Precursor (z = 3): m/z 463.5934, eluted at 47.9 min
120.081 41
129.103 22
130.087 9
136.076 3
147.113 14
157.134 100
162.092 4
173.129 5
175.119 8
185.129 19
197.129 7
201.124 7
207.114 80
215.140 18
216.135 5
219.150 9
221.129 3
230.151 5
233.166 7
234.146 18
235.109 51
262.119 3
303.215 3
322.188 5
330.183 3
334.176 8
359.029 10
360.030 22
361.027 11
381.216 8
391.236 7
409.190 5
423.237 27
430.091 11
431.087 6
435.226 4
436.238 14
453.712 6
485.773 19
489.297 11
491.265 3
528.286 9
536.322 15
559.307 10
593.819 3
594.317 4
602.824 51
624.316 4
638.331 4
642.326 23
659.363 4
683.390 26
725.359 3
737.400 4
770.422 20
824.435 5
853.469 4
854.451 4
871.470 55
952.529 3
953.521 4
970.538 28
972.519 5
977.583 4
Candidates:
- AISFVTKNFFSK | 0.99
Modified residues: none
Theoretical neutral mass: 1387.7500 Da
Cleavages seen: 11 of 11
Protein match: Vitrin (VIT, Q6UXI7)
Taxon: Homo sapiens
Order taken from the database: none
Fragment ions:
imm. F	120.08
y(1)-H2O	129.10
y(1)-NH3	130.09
y(1)	147.11
a(2)	157.13
int. IS-CO	173.13
b(2)	185.13
int. IS	201.12
int. SF-CO	207.11
y(2)-H2O	216.14
int. TK	230.15
y(2)	234.15
int. SF	235.11
int. NF	262.12
int. SFV	334.18
y(3)	381.22
int. NFF	409.19
int. SFVT	435.23
y(7) 2+	436.24
y(8) 2+	485.77
int. TKNF	491.27
y(4)	528.29
y(9) 2+	559.31
y(10)-H2O 2+	593.82
y(10)-H2O 2+ isotope	594.32
y(10) 2+	602.82
y(5)-H2O	624.32
y(5)	642.33
y(11) 2+	659.36
y(6)	770.42
y(7)-NH3	854.45
y(7)	871.47
y(8)-H2O	952.53
y(8)-NH3	953.52
y(8)	970.54

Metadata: The sample was taken from Homo sapiens. The protease here was trypsin. Fragmentation by HCD.